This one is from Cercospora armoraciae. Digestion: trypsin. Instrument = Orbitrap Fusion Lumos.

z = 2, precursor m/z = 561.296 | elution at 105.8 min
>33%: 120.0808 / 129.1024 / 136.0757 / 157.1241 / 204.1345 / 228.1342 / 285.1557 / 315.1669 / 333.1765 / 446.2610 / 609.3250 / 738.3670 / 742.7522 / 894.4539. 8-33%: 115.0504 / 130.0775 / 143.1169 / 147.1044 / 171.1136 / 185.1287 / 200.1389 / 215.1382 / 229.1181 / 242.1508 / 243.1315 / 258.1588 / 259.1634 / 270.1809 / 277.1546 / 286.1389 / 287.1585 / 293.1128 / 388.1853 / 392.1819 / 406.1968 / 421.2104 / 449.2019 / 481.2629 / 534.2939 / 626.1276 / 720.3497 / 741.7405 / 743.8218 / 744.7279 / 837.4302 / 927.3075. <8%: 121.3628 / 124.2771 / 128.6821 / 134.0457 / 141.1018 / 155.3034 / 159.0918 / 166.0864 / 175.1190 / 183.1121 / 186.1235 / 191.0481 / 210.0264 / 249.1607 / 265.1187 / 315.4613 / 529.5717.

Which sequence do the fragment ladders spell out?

Taking the precursor at m/z 561.296 with its charge of 2+, we get a neutral mass of 1120.577 Da.

y series | from C-terminus | start H2O + H+ (19.018):
y2 204.1345: +185.1167 = a gap that could be G + K
y3 333.1765: +129.0420 = E
y4 446.2610: +113.0845 = L/I
y5 609.3250: +163.0640 = Y
y6 738.3670: +129.0420 = E
y7 837.4302: +99.0632 = V
y8 894.4539: +57.0237 = G
The whole peptide (MH+) lies 227.13 above the last y ion, matching a gap that could be A + R, or L/I + N, or Q + V

In the b series, reading runs from the N-terminus and begins at a proton (1.007):
b? 115.0504: +114.0431 = a gap consistent with N, or G + G
b? 228.1342: +113.0838 = L/I
b? 285.1557: +57.0215 = G

These singly charged ions give only part of the sequence: <gap 114.0431>LGVEYLE<gap 185.1167>. Mass does not tell L from I, so L stands for either.

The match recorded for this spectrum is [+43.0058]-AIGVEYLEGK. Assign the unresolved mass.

Gap 114.0431 -> [+43.0058]-A (114.043)
Gap 185.1167 -> GK (185.116)
The whole peptide comes to 1120.576 Da, against 1120.577 measured.

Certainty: probable, 85%
Fragment ions: b1 (115.0504), y1-H2O (129.1024), Imm-Y (136.0757), internal IG-CO (143.1169), internal IG (171.1136), y2-H2O (186.1235), a2 (200.1389), y2 (204.1345), internal LE-CO (215.1382), b2 (228.1342), internal VE (229.1181), internal LE (243.1315), internal YL-CO (249.1607), internal EY-CO (265.1187), internal IGV (270.1809), internal YL (277.1546), b3 (285.1557), internal GVE (286.1389), internal EY (293.1128), y3-H2O (315.1669), y3 (333.1765), internal EYL-H2O (388.1853), internal VEY (392.1819), internal EYL (406.1968), y4 (446.2610), internal GVEY (449.2019), y5 (609.3250), y6-H2O (720.3497), y6 (738.3670), y7 (837.4302), y8 (894.4539)